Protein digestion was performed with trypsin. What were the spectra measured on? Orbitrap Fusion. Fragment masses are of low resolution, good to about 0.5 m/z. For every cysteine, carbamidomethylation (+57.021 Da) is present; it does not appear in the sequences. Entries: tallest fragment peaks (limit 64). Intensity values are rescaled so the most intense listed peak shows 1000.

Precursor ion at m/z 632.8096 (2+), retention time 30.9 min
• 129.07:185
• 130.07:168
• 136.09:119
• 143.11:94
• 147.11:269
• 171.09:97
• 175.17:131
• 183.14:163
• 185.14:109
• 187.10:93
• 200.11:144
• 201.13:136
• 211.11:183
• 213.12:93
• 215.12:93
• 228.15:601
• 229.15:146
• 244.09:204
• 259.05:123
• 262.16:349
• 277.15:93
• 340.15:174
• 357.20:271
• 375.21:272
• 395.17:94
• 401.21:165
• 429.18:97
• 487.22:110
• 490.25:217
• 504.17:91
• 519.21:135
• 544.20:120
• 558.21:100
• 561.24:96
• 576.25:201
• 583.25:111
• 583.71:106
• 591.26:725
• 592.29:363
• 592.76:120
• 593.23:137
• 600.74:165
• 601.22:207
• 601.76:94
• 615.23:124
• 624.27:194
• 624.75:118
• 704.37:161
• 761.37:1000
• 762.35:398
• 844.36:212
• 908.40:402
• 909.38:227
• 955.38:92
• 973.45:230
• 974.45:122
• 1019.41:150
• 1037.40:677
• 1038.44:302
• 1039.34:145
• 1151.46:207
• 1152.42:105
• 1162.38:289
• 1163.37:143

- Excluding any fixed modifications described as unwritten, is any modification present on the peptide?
  Yes. Present: oxidation on M4.

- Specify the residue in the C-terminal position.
  K = lysine.

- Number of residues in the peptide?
  The peptide is 11 residues long.

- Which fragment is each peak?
  129.07: y1-H2O
147.11: y1
200.11: a2
211.11: b2-NH3
228.15: b2
244.09: y2-H2O
262.16: y2
340.15: b3-NH3
357.20: b3
375.21: y3
487.22: b4-NH3
490.25: y4
504.17: b4
519.21: y9++
544.20: b5-NH3
561.24: b5
576.25: y10++
591.26: y5
592.29: y5 13C
704.37: y6
761.37: y7
762.35: y7 13C
908.40: y8
909.38: y8 13C
1019.41: y9-H2O
1037.40: y9
1038.44: y9 13C
1151.46: y10
1152.42: y10 13C

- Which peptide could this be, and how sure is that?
  LNEM(ox)GITDIDK
Estimated probability: 0.99

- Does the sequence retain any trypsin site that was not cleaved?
  There are none.

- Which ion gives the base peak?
  The peak at m/z 761.37 is y7: the last 7 residues (GITDIDK), charge 1+.

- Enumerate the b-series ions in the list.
  b2, b3, b4 and b5.

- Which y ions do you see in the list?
  y1, y2, y3, y4, y5, y6, y7, y8, y9 and y10.